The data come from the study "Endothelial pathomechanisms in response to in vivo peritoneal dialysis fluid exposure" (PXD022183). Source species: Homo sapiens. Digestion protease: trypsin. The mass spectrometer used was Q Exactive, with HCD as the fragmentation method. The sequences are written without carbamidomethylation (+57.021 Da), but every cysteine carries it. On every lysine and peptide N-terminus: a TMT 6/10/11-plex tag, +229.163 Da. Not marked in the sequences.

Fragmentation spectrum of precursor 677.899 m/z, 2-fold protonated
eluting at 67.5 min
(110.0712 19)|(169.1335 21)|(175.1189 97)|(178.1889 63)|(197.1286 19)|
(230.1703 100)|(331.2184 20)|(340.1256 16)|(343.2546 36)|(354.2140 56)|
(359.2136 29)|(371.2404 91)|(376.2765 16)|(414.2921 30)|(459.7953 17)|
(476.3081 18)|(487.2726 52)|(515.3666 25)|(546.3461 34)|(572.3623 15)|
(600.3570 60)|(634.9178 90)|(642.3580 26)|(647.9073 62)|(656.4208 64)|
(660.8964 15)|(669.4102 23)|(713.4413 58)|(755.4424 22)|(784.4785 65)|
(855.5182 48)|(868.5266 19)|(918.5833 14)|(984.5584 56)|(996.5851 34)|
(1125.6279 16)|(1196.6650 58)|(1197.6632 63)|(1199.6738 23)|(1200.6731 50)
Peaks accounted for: 175.1189 = y1 +R; 371.2404 = y3 +PV; 642.3580 = y6 +AAE; 755.4424 = y7 +L; 868.5266 = y8 +L; 996.5851 = y9 +Q; 359.2136 = b1 +E; 487.2726 = b2 +Q; 600.3570 = b3 +L; 713.4413 = b4 +L; 784.4785 = b5 +A; 855.5182 = b6 +A; 984.5584 = b7 +E; 354.2140 = y3-NH3; 331.2184 = a1; 572.3623 = a3; 169.1335 = internal PV-CO; 197.1286 = internal PV; 230.1703 = cleaved tag
Putative peptide: EQLLAAEPVR (prob. 99%)
PTMs: only the fixed ones
Chemical formula: C57[13C]4H104N15[15N]O18
Theoretical neutral mass: 1353.7819 Da
Explained intensity: 54%
Bond coverage: 8 of 9
Species: Homo sapiens
Precursor neutral mass: 1353.783 Da
Residues the ladder does not order: P8-V9